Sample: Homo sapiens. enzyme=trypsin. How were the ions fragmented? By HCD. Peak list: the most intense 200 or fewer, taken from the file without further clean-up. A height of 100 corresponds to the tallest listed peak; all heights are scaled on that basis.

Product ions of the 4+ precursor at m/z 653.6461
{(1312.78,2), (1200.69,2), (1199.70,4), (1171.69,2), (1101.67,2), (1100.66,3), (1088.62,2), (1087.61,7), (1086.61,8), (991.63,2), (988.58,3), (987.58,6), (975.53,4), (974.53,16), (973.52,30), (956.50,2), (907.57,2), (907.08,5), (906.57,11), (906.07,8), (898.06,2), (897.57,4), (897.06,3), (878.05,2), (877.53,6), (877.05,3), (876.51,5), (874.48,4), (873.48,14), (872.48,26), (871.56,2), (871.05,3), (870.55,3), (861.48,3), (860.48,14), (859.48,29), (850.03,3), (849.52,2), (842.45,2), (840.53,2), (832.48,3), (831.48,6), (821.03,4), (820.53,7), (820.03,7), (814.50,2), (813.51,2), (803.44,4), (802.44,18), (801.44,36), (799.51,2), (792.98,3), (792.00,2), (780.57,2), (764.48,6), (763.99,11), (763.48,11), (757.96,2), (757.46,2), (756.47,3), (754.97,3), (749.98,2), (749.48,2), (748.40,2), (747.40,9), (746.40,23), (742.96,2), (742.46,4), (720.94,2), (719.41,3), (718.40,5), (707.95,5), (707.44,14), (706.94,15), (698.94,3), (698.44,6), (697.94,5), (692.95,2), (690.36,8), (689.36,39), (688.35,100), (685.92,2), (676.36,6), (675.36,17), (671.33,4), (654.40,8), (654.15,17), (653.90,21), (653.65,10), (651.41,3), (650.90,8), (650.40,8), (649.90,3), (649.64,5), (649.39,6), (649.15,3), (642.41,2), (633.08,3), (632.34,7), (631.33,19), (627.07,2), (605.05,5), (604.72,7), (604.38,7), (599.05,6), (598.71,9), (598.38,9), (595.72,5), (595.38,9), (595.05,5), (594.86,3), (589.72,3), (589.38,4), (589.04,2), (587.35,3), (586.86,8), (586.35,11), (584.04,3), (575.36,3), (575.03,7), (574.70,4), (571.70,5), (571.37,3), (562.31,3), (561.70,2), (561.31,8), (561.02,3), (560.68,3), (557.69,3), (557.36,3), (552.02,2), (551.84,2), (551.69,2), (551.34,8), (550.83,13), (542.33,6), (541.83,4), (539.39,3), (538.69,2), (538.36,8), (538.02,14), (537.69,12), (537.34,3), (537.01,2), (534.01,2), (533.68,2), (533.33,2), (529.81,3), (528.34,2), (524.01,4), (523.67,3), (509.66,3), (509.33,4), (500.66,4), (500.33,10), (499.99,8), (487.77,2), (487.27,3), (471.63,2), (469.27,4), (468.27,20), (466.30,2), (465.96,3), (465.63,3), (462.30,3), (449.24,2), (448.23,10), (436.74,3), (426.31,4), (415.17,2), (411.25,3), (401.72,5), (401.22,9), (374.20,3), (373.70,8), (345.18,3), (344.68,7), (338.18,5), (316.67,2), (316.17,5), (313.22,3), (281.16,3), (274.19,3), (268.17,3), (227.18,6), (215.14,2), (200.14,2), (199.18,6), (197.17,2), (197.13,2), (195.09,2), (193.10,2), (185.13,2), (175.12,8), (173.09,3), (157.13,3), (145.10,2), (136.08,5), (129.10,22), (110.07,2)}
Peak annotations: 175.12 [y1 +R], 274.19 [y2 +V], 411.25 [y3 +H], 468.27 [y4 +G], 631.33 [y5 +Y], 316.17 [y5 2+], 688.35 [y6 +G], 344.68 [y6 2+], 801.44 [y7 +I], 401.22 [y7 2+], 872.48 [y8 +A], 436.74 [y8 2+], 973.52 [y9 +T], 487.27 [y9 2+], 1086.61 [y10 +L], 1199.70 [y11 +L], 1312.78 [y12 +L], 720.94 [y13 2+ +K], 877.05 [y16 2+ +KIA], 448.23 [b4], 281.16 [b5 2+ +L], 675.36 [b6 +N], 338.18 [b6 2+], 746.40 [b7 +A], 373.70 [b7 2+], 859.48 [b8 +L], 987.58 [b9 +K], 1100.66 [b10 +I], 550.83 [b10 2+], 1171.69 [b11 +A], 586.35 [b11 2+], 650.40 [b12 2+ +K], 706.94 [b13 2+ +L], 471.63 [b13 3+], 763.48 [b14 2+ +L], 509.33 [b14 3+], 820.03 [b15 2+ +L], 870.55 [b16 2+ +T], 906.07 [b17 2+ +A], 604.38 [b17 3+], 671.33 [y6-NH3], 956.50 [y9-NH3], 842.45 [b8-NH3], 541.83 [b10-H2O 2+], 697.94 [b13-H2O 2+], 754.97 [b14-NH3 2+], 897.06 [b17-H2O 2+], 718.40 [a7], 831.48 [a8], 649.15 [prec-H2O 4+], 649.39 [prec-NH3 4+], 653.65 [prec 4+], 145.10 [int(TA-CO)], 157.13 [int(AL-CO)], 173.09 [int(TA)], 185.13 [int(AL)], 195.09 [int(GH)], 197.13 [int(LT-H2O)], 199.18 [int(LL-CO)], 200.14 [int(AK)], 215.14 [int(LT)], 227.18 [int(LL)], 313.22 [int(ALK)], 415.17 [int(GYGH)], 426.31 [int(ALKI)], 110.07 [H immonium], 136.08 [Y immonium], 316.67 [y5 2+ M+1], 345.18 [y6 2+ M+1], 374.20 [b7 2+ M+1], 401.72 [y7 2+ M+1], 449.24 [b4 M+1], 469.27 [y4 M+1], 487.77 [y9 2+ M+1], 509.66 [b14 3+ M+1], 551.34 [b10 2+ M+1], 551.84 [b10 2+ M+2], 586.86 [b11 2+ M+1], 587.35 [b11 2+ M+2], 604.72 [b17 3+ M+1], 605.05 [b17 3+ M+2], 632.34 [y5 M+1], 649.64 [prec-NH3 4+ M+1], 649.90 [prec-NH3 4+ M+2], 650.90 [b12 2+ M+1], 651.41 [b12 2+ M+2], 653.90 [prec 4+ M+1], 654.15 [prec 4+ M+2], 654.40 [prec 4+ M+3], 676.36 [b6 M+1], 689.36 [y6 M+1], 690.36 [y6 M+2], 698.44 [b13-H2O 2+ M+1], 698.94 [b13-H2O 2+ M+2], 707.44 [b13 2+ M+1], 707.95 [b13 2+ M+2], 719.41 [a7 M+1], 747.40 [b7 M+1], 748.40 [b7 M+2], 763.99 [b14 2+ M+1], 764.48 [b14 2+ M+2], 802.44 [y7 M+1], 803.44 [y7 M+2], 820.53 [b15 2+ M+1], 821.03 [b15 2+ M+2], 832.48 [a8 M+1], 860.48 [b8 M+1], 861.48 [b8 M+2], 871.05 [b16 2+ M+1], 871.56 [b16 2+ M+2], 873.48 [y8 M+1], 874.48 [y8 M+2], 897.57 [b17-H2O 2+ M+1], 906.57 [b17 2+ M+1], 907.08 [b17 2+ M+2], 907.57 [b17 2+ M+3], 974.53 [y9 M+1], 975.53 [y9 M+2], 988.58 [b9 M+1], 1087.61 [y10 M+1], 1088.62 [y10 M+2], 1101.67 [b10 M+1]
Top hit: RGAYLNALKIAKLLLTAIGYGHVR (prob. 99%)
Chemical formula: C121H203N35O29
Calculated monoisotopic mass: 2610.5486 Da
Precursor mass error: +2.6 ppm
Cleavages seen: 20 of 23
Residues the ladder does not order: R1-Y4